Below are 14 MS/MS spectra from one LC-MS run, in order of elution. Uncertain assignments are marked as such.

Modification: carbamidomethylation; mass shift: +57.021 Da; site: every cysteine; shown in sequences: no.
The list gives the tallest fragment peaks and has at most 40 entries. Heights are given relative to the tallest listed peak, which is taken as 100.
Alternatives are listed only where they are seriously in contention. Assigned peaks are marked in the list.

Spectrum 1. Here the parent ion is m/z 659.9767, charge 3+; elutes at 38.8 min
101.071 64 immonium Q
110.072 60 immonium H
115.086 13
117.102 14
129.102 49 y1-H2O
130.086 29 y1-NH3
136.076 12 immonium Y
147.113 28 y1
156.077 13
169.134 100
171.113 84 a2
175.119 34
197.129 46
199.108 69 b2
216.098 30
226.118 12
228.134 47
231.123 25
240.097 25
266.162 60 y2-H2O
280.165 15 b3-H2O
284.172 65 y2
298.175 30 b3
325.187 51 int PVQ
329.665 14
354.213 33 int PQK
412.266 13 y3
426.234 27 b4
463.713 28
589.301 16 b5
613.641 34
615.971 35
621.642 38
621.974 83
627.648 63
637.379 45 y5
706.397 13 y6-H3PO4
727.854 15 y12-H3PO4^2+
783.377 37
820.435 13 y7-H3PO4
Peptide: TPVQYSQQQNS(+79.97)PQKHK
How sure: near certain
Mods: phosphorylation on S11 | Error: -1.2 ppm | Bonds covered: 8 of 15 | Protein match: Proliferation marker protein Ki-67 (MKI67, P46013)

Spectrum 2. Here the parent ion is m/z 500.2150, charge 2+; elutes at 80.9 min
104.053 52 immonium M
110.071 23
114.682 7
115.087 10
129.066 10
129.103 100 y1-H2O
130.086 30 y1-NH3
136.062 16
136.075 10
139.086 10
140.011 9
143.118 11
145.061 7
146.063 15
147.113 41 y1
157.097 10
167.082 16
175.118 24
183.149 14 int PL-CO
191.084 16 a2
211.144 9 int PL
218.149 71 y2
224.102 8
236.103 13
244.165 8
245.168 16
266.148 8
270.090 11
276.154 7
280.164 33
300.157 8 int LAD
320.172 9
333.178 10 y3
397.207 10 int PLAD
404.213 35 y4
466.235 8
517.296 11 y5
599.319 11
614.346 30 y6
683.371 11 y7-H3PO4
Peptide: MSS(+79.97)PLADAK
How sure: likely
Competing matches: MS(+79.97)SPLADAK, long shot
The doubt is over which residue is modified.
Protein match: Nuclear pore complex protein Nup153 (NUP153, P49790)

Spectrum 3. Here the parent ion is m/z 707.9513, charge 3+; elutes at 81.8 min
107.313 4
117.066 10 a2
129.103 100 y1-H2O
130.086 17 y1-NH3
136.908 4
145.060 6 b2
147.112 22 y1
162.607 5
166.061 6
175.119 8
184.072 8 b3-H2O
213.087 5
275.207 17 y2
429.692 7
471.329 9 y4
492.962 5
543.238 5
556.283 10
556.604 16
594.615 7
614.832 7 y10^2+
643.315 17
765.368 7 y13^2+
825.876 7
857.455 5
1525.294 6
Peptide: GSGGS(+79.97)S(+79.97)GDELREDDEPVKK
How sure: toss-up
Competing matches: GS(+79.97)GGSS(+79.97)GDELREDDEPVKK, long shot; GS(+79.97)GGS(+79.97)SGDELREDDEPVKK, long shot
The doubt is over which residue is modified.
Protein match: Hepatoma-derived growth factor-related protein 2 (HDGFL2, Q7Z4V5)

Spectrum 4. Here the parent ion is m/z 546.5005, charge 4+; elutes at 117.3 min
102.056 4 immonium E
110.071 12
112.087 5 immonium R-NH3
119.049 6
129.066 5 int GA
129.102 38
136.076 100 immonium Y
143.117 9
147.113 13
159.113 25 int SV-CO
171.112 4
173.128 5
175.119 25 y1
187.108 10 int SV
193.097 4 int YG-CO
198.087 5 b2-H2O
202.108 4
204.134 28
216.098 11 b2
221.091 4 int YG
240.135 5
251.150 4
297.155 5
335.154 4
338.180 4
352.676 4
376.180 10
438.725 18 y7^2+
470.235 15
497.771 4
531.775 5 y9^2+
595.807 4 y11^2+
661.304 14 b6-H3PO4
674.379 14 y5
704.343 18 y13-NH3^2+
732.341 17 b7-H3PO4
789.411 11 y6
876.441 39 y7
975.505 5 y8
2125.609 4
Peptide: SQRYS(+79.97)GAYGASVSDEELKR
How sure: likely
Competing matches: S(+79.97)QRYSGAYGASVSDEELKR, long shot
The doubt is over which residue is modified.
Protein match: MICOS complex subunit MIC19 (CHCHD3, Q9NX63)

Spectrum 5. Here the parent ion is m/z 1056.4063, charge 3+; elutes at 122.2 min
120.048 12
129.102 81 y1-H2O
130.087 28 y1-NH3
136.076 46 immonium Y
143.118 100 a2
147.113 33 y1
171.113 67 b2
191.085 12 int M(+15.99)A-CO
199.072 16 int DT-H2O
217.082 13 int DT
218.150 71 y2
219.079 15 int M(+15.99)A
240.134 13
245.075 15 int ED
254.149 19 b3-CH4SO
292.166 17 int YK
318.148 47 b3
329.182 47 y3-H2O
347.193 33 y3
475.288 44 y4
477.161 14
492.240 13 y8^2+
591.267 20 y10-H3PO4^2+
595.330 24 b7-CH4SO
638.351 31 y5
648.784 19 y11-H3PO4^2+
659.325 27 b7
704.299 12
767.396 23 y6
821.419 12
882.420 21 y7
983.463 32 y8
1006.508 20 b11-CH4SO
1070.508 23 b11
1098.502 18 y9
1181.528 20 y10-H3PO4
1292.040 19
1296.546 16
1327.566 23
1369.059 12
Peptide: GLM(+15.99)AGGRPEGQYS(+79.97)EDEDT(+79.97)DTDEYKEAK
How sure: very likely
Competing matches: GLM(+15.99)AGGRPEGQY(+79.97)SEDEDT(+79.97)DTDEYKEAK, long shot
The doubt is over which residue is modified.
Mods: oxidation on M3, phosphorylation on S13 and phosphorylation on T18 | Error: -0.9 ppm | Bonds covered: 13 of 26 | Protein match: Chaperone Ric-8A (RIC8A, Q9NPQ8)

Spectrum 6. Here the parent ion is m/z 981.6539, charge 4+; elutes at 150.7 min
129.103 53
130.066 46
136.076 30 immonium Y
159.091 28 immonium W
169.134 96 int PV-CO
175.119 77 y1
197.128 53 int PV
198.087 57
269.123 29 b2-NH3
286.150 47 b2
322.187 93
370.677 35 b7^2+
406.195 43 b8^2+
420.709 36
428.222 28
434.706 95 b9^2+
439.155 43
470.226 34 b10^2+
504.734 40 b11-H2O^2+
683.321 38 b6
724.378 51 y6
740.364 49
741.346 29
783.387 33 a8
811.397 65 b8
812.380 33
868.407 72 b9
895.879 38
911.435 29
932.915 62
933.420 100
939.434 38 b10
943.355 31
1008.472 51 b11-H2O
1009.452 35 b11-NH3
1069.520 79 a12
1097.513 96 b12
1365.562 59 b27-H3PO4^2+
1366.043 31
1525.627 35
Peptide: REPGGWGAGASAPVEDDS(+79.97)DAETYGEENDEQGNYSKR
How sure: toss-up
Competing matches: REPGGWGAGASAPVEDDSDAET(+79.97)YGEENDEQGNYSKR, long shot; REPGGWGAGASAPVEDDSDAETY(+79.97)GEENDEQGNYSKR, long shot
The doubt is over which residue is modified.
Protein match: Cell death regulator Aven (AVEN, Q9NQS1)

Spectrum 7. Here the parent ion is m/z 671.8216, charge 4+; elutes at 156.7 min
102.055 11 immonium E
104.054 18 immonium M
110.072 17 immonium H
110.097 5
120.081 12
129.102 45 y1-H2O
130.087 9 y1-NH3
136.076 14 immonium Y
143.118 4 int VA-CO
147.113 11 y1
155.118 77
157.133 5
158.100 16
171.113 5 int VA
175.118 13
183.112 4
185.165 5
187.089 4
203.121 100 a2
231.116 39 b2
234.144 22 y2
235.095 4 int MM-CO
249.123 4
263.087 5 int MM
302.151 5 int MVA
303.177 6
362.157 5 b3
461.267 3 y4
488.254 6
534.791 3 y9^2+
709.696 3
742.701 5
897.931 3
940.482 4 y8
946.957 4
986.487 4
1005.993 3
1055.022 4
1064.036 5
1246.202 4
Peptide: VMMVALGRS(+79.97)PSDEYKDNLHQVSK
How sure: likely
Competing matches: VMMVALGRSPS(+79.97)DEYKDNLHQVSK, long shot
The doubt is over which residue is modified.
Protein match: mRNA turnover protein 4 homolog (MRTO4, Q9UKD2)

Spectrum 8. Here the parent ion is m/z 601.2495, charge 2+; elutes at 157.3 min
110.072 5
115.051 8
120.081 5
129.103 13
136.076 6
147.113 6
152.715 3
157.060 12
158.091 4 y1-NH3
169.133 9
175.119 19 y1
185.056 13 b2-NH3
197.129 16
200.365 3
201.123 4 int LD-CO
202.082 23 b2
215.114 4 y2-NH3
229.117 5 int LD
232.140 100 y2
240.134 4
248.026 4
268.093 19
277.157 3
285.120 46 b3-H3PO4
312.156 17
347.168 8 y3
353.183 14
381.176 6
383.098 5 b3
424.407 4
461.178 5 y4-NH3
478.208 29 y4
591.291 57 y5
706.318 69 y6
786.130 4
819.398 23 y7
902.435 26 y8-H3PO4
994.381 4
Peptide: SNT(+79.97)LDIMDGR
How sure: near certain
Mods: phosphorylation on T3 | Error: -0.1 ppm | Bonds covered: 8 of 9 | Protein match: Protein furry homolog-like (FRYL, O94915)

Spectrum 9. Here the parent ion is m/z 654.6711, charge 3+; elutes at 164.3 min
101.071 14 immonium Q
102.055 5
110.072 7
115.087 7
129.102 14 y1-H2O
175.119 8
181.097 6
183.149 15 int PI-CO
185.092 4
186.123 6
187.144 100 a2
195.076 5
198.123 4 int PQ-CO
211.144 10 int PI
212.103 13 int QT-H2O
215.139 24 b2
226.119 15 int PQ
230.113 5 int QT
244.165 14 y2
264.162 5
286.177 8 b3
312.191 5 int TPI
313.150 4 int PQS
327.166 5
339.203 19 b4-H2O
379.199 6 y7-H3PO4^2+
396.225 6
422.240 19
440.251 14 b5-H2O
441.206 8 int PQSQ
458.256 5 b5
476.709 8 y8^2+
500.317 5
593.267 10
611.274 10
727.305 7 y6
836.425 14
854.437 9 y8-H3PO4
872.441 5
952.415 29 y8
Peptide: TIAATPIQTLPQSQST(+79.97)PK
How sure: toss-up
Competing matches: TIAATPIQTLPQSQS(+79.97)TPK, long shot; TIAATPIQTLPQS(+79.97)QSTPK, long shot
The doubt is over which residue is modified.
Protein match: POU domain, class 2, transcription factor 1 (POU2F1, P14859)

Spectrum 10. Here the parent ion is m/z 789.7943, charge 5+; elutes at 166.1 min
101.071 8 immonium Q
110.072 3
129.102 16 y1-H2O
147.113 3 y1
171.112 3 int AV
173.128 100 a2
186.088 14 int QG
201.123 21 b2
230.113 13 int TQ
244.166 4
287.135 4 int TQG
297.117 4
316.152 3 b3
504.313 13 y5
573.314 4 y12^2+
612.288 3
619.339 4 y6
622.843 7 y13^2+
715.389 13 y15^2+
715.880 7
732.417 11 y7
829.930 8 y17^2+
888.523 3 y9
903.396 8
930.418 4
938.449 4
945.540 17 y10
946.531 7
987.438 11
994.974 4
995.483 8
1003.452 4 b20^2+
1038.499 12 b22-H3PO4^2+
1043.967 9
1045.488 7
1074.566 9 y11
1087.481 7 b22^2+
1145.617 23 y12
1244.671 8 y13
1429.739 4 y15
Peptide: SLDGAAAVDSADRS(+79.97)PRPTSAPAITQGQVAEGGVLDASAKK
How sure: toss-up
Competing matches: SLDGAAAVDS(+79.97)ADRSPRPTSAPAITQGQVAEGGVLDASAKK, long shot; SLDGAAAVDSADRSPRPTS(+79.97)APAITQGQVAEGGVLDASAKK, long shot; SLDGAAAVDSADRSPRPT(+79.97)SAPAITQGQVAEGGVLDASAKK, long shot
The doubt is over which residue is modified.
Protein match: Protein 4.1 (EPB41, P11171)

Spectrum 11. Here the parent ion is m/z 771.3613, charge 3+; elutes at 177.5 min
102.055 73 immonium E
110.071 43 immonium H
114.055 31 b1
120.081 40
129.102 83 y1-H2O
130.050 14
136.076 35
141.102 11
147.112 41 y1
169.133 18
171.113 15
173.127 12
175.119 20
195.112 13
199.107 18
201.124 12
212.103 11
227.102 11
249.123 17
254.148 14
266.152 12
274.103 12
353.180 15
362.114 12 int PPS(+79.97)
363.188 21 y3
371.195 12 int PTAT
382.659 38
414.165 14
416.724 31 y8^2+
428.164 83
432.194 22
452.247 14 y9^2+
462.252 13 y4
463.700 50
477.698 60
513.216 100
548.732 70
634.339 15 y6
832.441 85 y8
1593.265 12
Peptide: (+42.01)-AEPPS(+79.97)PVHCVAAAAPTATVSEK
How sure: very likely
Mods: acetylation on the N-terminus and phosphorylation on S5 | Error: +2.8 ppm | Bonds covered: 7 of 21 | Protein match: Lysine-specific demethylase RSBN1L (RSBN1L, Q6PCB5)

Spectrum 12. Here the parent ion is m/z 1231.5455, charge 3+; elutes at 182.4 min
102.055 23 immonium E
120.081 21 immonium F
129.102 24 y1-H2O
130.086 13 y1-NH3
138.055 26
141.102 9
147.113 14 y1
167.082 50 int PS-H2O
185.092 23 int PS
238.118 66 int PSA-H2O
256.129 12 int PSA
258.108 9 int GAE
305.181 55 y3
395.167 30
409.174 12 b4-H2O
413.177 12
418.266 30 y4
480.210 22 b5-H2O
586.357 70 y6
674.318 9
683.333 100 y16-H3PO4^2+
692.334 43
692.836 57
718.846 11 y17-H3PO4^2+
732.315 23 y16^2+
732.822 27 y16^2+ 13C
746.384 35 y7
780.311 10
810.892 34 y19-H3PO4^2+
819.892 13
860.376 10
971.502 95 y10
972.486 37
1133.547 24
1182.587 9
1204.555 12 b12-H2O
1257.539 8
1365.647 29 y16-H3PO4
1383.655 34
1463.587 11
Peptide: (+42.01)-AEPSAATQSHSISSSSFGAEPSAPGGGGS(+79.97)PGACPALGTK
How sure: toss-up

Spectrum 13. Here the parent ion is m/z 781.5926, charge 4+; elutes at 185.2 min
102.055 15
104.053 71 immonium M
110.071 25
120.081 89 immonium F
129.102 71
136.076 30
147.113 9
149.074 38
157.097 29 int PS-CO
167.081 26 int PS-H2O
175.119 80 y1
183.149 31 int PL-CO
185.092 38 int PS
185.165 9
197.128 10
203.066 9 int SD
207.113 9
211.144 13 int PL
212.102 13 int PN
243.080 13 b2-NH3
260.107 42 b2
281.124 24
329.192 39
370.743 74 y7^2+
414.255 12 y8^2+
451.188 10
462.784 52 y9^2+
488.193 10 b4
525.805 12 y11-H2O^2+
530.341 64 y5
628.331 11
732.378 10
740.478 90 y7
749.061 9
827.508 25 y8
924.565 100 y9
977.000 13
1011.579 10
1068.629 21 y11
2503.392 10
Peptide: MQNNSS(+79.97)PSIS(+79.97)PNTSFTSDGSPSPLGGIKR
How sure: long shot
Competing matches: MQNNSSPSIS(+79.97)PNTS(+79.97)FTSDGSPSPLGGIKR, long shot; MQNNSS(+79.97)PSISPNTS(+79.97)FTSDGSPSPLGGIKR, long shot; MQNNSSPS(+79.97)IS(+79.97)PNTSFTSDGSPSPLGGIKR, long shot
The doubt is over which residue is modified.

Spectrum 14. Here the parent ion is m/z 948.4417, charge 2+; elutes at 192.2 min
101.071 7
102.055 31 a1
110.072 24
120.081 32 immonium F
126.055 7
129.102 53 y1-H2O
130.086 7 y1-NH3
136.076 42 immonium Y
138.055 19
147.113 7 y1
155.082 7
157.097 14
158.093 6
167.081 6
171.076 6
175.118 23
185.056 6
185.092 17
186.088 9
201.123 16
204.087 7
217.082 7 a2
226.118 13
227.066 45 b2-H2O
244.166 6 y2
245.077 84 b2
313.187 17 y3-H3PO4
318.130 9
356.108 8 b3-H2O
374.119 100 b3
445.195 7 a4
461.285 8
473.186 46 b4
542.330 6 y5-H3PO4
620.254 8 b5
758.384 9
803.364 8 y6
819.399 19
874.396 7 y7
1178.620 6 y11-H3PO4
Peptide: (+42.01)-SDEVFSTTLAYTKS(+79.97)PK
How sure: very likely
Mods: acetylation on the N-terminus and phosphorylation on S14 | Error: +4.6 ppm | Bonds covered: 8 of 15 | Protein match: Microtubule-associated protein 9 (MAP9, Q49MG5)

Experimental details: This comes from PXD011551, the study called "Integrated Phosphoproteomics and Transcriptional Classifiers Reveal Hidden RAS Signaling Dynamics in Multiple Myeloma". The sample derives from Homo sapiens. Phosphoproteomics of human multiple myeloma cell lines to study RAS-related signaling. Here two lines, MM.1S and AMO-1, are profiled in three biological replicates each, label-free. Conditions of this sample: health: multiple myeloma; strain: MM.1S; extract: phosphopeptide enrichment (Fe3+-IMAC). The proteins had been digested by trypsin. Peptides were fragmented with HCD and the spectra were recorded on Q Exactive Plus.